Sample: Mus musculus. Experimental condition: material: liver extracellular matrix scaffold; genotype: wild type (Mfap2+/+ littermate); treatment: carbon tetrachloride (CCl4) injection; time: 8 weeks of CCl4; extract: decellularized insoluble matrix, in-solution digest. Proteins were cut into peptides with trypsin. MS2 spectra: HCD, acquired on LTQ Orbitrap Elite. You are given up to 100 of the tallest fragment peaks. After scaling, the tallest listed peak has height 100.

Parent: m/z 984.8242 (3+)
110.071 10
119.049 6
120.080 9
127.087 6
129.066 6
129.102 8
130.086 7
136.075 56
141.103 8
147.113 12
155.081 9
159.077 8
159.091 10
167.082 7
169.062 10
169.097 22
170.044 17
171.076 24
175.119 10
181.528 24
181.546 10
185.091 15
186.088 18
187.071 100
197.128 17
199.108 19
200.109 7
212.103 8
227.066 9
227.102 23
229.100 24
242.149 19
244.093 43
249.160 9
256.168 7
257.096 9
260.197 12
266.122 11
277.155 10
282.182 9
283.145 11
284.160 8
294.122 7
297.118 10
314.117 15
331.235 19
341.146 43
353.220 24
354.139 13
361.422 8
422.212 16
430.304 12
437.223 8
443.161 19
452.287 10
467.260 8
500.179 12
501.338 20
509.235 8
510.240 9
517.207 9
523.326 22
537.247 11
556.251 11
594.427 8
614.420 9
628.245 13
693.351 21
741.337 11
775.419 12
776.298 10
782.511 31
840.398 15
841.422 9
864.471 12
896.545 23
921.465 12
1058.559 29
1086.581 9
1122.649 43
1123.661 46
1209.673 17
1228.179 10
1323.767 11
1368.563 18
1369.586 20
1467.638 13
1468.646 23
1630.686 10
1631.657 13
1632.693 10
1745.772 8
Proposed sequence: C[Pyro-carbamidomethyl]IGEGQFGDVHQGVYLSPENPALAVAIK - 0.75
Precursor neutral mass: 2951.451 Da
Annotation:
110.07  H immonium
120.08  F immonium
129.10  y1-18
130.09  y1-17
136.08  Y immonium
147.11  y1
229.10  a2
242.15  internal AVA
244.09  internal GEG
256.17  internal ALA
257.10  b2
260.20  y2
282.18  internal PAL
314.12  b3
331.24  y3
341.15  internal PEN
353.22  internal PALA
422.21  internal VHQG
430.30  y4
443.16  b4
452.29  internal PALAV
500.18  b5
501.34  y5
509.24  internal PENPA
523.33  internal PALAVA
614.42  y6
628.25  b6
782.51  y8
896.55  y9
1122.65  y11
1123.66  y11 isotope
1209.67  y12
1368.56  b13
1467.64  b14
1630.69  b15